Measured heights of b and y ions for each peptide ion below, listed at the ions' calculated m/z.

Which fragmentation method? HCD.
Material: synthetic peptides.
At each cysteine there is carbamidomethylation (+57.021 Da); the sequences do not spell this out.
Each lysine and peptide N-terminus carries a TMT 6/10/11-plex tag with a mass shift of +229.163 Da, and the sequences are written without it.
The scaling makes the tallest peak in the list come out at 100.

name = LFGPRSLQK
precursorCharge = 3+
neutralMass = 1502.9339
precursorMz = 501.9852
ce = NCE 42
MZ,rel. int.,annotation
343.2543,63,b1
376.2757,100,y1
400.7527,19,b5²⁺
430.7794,9,y5²⁺
444.2687,4,b6²⁺
479.3058,7,y6²⁺
490.3227,40,b2
500.8107,4,b7²⁺
504.3343,64,y2
507.8165,10,y7²⁺
547.3442,86,b3
564.8400,9,b8²⁺
581.3507,24,y8²⁺
617.4184,19,y3
644.3969,8,b4
704.4504,35,y4
800.4980,5,b5

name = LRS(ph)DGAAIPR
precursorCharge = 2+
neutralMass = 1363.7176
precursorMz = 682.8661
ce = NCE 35
MZ,rel. int.,annotation
175.1190,39,y1
272.1717,57,y2
343.2543,15,b1
385.2558,10,y3
419.7047,4,b5²⁺
455.2233,10,b6²⁺
456.2929,6,y4
490.7418,16,b7²⁺
499.3554,20,b2
511.7426,4,y9²⁺
527.3300,4,y5
547.2839,9,b8²⁺
584.3515,100,y6
595.8102,2,b9²⁺
699.3784,19,y7
781.3807,11,b4
866.3768,2,y8
980.4764,4,b7
1093.5604,10,b8
1190.6132,2,b9

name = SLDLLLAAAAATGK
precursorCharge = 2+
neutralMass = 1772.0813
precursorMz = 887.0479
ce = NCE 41
MZ,rel. int.,annotation
317.2022,19,b1
376.2757,11,y1
430.2863,9,b2
433.2972,19,y2
534.3448,19,y3
545.3132,100,b3
605.3820,14,y4
658.3973,51,b4
676.4191,14,y5
747.4562,13,y6
771.4814,48,b5
818.4933,14,y7
884.5654,25,b6
889.5305,15,y8
955.6025,18,b7
1002.6145,9,y9
1026.6396,10,b8
1097.6768,6,b9
1115.6986,4,y10
1168.7139,3,b10
1228.7826,2,y11

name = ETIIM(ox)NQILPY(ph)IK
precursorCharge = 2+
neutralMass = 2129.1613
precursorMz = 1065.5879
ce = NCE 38
MZ,rel. int.,annotation
359.2128,22,b1
376.2757,48,y1
460.2605,36,b2
489.3598,18,y2
573.3445,48,b3
686.4286,37,b4
732.3895,3,y3
829.4422,100,y4
833.4640,10,b5
942.5263,36,y5
947.5070,5,b6
1055.6104,6,y6
1075.5656,14,b7
1188.6495,9,b8
1301.7336,8,b9

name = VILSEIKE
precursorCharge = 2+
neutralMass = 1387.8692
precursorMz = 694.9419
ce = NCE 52
MZ,rel. int.,annotation
329.2386,100,b1
442.3227,45,b2
505.3183,13,y2
555.4067,20,b3
618.4024,6,y3
642.4388,12,b4
747.4450,1,y4
771.4814,6,b5
834.4770,2,y5

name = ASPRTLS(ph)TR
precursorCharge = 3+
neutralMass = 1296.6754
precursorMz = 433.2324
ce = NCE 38
MZ,rel. int.,annotation
175.1190,70,y1
276.1666,35,y2
301.2073,26,b1
321.2003,28,b4²⁺
371.7241,15,b5²⁺
388.2393,100,b2
428.2661,11,b6²⁺